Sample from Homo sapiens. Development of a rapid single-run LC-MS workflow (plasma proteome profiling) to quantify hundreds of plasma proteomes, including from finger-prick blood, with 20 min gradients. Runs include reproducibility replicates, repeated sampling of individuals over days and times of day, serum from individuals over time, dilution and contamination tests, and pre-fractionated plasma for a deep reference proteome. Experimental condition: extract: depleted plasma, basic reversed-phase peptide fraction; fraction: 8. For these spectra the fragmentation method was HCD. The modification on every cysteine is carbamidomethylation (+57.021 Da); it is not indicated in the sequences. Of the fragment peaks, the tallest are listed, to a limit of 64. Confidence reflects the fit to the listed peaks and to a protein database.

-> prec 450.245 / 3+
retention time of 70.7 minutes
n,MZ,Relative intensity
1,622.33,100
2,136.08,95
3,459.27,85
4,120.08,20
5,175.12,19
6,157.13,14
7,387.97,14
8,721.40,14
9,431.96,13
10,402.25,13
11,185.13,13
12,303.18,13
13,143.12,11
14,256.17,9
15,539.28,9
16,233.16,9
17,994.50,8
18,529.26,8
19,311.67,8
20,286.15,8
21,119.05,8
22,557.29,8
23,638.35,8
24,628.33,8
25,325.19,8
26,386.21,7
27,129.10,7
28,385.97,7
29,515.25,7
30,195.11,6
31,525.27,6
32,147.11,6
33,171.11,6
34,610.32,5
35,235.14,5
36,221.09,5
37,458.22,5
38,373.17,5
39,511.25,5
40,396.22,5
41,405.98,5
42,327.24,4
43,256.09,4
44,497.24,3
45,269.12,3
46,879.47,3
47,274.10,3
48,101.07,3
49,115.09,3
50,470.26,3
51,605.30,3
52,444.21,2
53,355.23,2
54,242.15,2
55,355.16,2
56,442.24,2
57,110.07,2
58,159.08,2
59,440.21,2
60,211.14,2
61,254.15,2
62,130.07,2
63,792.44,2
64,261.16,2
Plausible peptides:
1) LAAVDSAVYGVQR - secure, 99%
PTMs: none; Explained intensity: 73%; Neutral mass: 1347.713 Da
Fragment annotation:
101.07 → Q immonium
136.08 → Y immonium
143.12 → internal AV-CO
157.13 → a2
159.08 → internal SA
171.11 → internal AV
175.12 → y1
185.13 → b2
221.09 → internal YG
242.15 → internal AAV
256.09 → internal DSA-H2O
256.17 → b3
274.10 → internal DSA
286.15 → y2-NH3
303.18 → y2
311.67 → y5(2+)
327.24 → a4
355.23 → b4
373.17 → internal AVDS
402.25 → y3
442.24 → y4-NH3
459.27 → y4
470.26 → b5
539.28 → b6-H2O
557.29 → b6
605.30 → y5-NH3
610.32 → b7-H2O
622.33 → y5
628.33 → b7
721.40 → y6
792.44 → y7
879.47 → y8
994.50 → y9